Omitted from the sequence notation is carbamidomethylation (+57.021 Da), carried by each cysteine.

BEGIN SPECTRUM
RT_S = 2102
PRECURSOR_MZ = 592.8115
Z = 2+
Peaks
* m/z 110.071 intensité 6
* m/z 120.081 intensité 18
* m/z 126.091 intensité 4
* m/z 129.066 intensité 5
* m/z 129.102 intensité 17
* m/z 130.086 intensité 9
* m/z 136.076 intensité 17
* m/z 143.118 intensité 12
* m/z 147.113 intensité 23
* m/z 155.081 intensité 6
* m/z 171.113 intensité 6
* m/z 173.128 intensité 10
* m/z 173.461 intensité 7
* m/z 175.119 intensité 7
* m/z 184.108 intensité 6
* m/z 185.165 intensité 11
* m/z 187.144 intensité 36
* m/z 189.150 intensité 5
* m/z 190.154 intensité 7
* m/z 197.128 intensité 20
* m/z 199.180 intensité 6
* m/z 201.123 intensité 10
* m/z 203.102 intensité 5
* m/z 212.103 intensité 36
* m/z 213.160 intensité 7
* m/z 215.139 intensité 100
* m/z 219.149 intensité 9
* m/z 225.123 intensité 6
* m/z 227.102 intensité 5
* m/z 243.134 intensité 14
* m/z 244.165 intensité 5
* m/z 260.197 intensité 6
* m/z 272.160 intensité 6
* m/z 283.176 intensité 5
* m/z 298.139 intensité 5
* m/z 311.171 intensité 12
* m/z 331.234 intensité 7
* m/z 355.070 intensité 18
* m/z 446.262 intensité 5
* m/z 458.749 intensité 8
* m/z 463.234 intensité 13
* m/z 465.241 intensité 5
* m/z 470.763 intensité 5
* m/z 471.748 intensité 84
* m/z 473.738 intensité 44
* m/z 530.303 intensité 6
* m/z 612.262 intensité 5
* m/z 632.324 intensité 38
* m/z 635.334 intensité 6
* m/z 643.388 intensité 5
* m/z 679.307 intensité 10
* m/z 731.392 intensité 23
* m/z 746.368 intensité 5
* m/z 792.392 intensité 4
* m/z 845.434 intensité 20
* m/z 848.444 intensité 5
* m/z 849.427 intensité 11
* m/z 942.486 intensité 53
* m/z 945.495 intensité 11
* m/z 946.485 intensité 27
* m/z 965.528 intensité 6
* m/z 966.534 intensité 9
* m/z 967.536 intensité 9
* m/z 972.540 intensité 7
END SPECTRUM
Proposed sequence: EIPNVGEDALK
Certainty: 0.99
Alternative assignments: none found
Modified residues: none; Elemental formula: C51H85N13O19; Precursor mass error: -0.0 ppm; Intensity explained: 52%; Bond coverage: 8 of 10; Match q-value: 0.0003; Stretches of unproven order: E1-I2, G6-E7
Assignments: a2 at 215.139 | y9++ at 471.748 | y9 at 942.486 | y6 at 632.324 | internal PN at 212.103 | y7 at 731.392 | y1 at 147.113 | y8 at 845.434 | y1-H2O at 129.102 | b2 at 243.134 | y9-NH3++ at 463.234 | internal PNV at 311.171 | y1-NH3 at 130.086 | y3 at 331.234 | y2 at 260.197 | b2-H2O at 225.123 | internal PN-CO at 184.108 | y4 at 446.262 | internal PNVGED at 612.262

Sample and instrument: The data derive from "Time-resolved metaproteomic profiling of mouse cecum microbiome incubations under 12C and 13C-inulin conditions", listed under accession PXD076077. The enzyme used for digestion was trypsin. Run on Orbitrap Fusion, fragmented with HCD.